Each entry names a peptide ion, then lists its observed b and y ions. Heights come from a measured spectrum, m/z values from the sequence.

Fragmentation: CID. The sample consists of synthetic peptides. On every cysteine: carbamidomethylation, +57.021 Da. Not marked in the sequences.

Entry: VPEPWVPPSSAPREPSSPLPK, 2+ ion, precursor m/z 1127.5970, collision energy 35
Mz:454.302; int:0.030; label:y4 | Mz:609.303; int:0.060; label:b5 | Mz:708.372; int:0.200; label:b6 | Mz:725.419; int:0.040; label:y7 |
Mz:765.391; int:0.020; label:b14^2 | Mz:773.915; int:0.190; label:y15^2 | Mz:823.449; int:0.020; label:y16^2 | Mz:900.949; int:0.020; label:b17^2 |
Mz:965.015; int:0.290; label:y18^2 | Mz:1006.018; int:0.050; label:b19^2 | Mz:1010.563; int:0.010; label:y9 | Mz:1029.536; int:0.050; label:y19^2 |
Mz:1054.544; int:0.010; label:b20^2 | Mz:1078.063; int:0.050; label:y20^2 | Mz:1107.616; int:0.050; label:y10 | Mz:1178.653; int:0.020; label:y11 |
Mz:1265.685; int:0.020; label:y12 | Mz:1352.717; int:0.040; label:y13 | Mz:1449.770; int:0.040; label:y14 | Mz:1529.775; int:0.070; label:b14 |
Mz:1546.822; int:1.000; label:y15 | Mz:1645.891; int:0.030; label:y16 | Mz:1800.891; int:0.020; label:b17 | Mz:1929.023; int:0.010; label:y18

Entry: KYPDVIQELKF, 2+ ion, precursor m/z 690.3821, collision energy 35
Mz:292.166; int:0.150; label:b2 | Mz:294.181; int:0.080; label:y2 | Mz:407.265; int:0.090; label:y3 | Mz:487.253; int:0.030; label:b8^2 |
Mz:504.245; int:0.080; label:b4 | Mz:536.308; int:0.040; label:y4 | Mz:543.795; int:0.030; label:b9^2 | Mz:544.803; int:0.160; label:y9^2 |
Mz:603.314; int:0.060; label:b5 | Mz:607.843; int:0.060; label:b10^2 | Mz:626.335; int:0.430; label:y10^2 | Mz:664.366; int:0.070; label:y5 |
Mz:716.398; int:0.070; label:b6 | Mz:777.451; int:0.100; label:y6 | Mz:844.456; int:0.050; label:b7 | Mz:876.519; int:0.120; label:y7 |
Mz:973.499; int:0.210; label:b8 | Mz:991.546; int:0.040; label:y8 | Mz:1086.583; int:0.520; label:b9 | Mz:1088.599; int:1.000; label:y9 |
Mz:1214.678; int:0.010; label:b10 | Mz:1251.662; int:0.190; label:y10

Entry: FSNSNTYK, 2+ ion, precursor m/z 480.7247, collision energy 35
Mz:147.113; int:0.050; label:y1 | Mz:235.108; int:0.320; label:b2 | Mz:263.137; int:0.020; label:y4^2 | Mz:310.176; int:0.050; label:y2 |
Mz:349.151; int:0.040; label:b3 | Mz:363.674; int:0.020; label:y6^2 | Mz:407.190; int:0.050; label:y7^2 | Mz:411.224; int:0.070; label:y3 |
Mz:436.183; int:0.070; label:b4 | Mz:525.267; int:0.070; label:y4 | Mz:550.226; int:0.020; label:b5 | Mz:612.299; int:0.280; label:y5 |
Mz:651.273; int:0.010; label:b6 | Mz:726.342; int:1.000; label:y6 | Mz:813.374; int:0.410; label:y7 | Mz:814.337; int:0.210; label:b7

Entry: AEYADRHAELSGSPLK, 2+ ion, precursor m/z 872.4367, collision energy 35
Mz:357.250; int:0.270; label:y3 | Mz:364.150; int:0.020; label:b3 | Mz:435.187; int:0.020; label:b4 | Mz:444.282; int:0.040; label:y4 |
Mz:457.709; int:0.010; label:b8^2 | Mz:501.303; int:0.090; label:y5 | Mz:522.231; int:0.080; label:b9^2 | Mz:550.214; int:0.050; label:b5 |
Mz:578.773; int:0.100; label:b10^2 | Mz:588.335; int:0.260; label:y6 | Mz:597.833; int:0.740; label:y11^2 | Mz:622.289; int:0.070; label:b11^2 |
Mz:650.799; int:0.060; label:b12^2 | Mz:655.347; int:0.040; label:y12^2 | Mz:690.865; int:0.040; label:y13^2 | Mz:694.315; int:0.240; label:b13^2 |
Mz:701.419; int:0.340; label:y7 | Mz:706.315; int:0.170; label:b6 | Mz:742.842; int:0.200; label:b14^2 | Mz:772.397; int:1.000; label:y14^2 |
Mz:799.384; int:0.410; label:b15^2 | Mz:830.462; int:0.150; label:y8 | Mz:836.918; int:0.060; label:y15^2 | Mz:843.374; int:0.160; label:b7 |
Mz:901.499; int:0.140; label:y9 | Mz:914.411; int:0.180; label:b8 | Mz:1038.558; int:0.180; label:y10 | Mz:1043.454; int:0.500; label:b9 |
Mz:1156.538; int:0.350; label:b10 | Mz:1194.659; int:0.140; label:y11 | Mz:1243.570; int:0.120; label:b11 | Mz:1300.592; int:0.130; label:b12 |
Mz:1309.686; int:0.020; label:y12 | Mz:1380.723; int:0.010; label:y13 | Mz:1387.624; int:0.350; label:b13 | Mz:1597.760; int:0.040; label:b15